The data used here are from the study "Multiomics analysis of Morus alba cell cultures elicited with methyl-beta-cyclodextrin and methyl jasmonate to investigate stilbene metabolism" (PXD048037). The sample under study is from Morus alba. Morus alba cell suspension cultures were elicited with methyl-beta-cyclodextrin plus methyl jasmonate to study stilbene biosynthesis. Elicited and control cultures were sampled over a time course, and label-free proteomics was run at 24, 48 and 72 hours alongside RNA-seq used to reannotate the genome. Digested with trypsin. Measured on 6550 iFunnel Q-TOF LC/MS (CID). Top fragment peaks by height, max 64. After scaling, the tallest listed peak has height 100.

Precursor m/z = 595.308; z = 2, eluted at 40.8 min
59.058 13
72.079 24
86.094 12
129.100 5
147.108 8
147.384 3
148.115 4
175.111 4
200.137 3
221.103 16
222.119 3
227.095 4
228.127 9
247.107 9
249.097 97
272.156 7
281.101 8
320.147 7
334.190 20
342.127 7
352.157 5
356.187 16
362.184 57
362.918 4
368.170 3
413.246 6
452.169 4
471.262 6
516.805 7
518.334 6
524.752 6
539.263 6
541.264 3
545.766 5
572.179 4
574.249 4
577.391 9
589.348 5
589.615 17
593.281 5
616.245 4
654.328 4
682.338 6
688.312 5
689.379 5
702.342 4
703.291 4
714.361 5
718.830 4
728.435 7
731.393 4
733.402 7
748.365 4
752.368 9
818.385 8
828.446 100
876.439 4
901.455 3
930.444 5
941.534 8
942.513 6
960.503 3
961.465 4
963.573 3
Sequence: (pyro)-QHIPEDQVLK
Probability: 60%
Measured neutral mass: 1188.601 Da
Fragment ions: y7 = 828.446, b2 = 249.097, b3 = 362.184, Imm-V = 72.079, a3 = 334.190, a2 = 221.103, Imm-L/I = 86.094, y8 = 941.534, internal PED = 342.127, internal PEDQVL = 682.338, y8(2+) = 471.262, y6-17 = 714.361, b6(2+) = 352.157, b8 = 930.444, b6 = 703.291, y6 = 731.393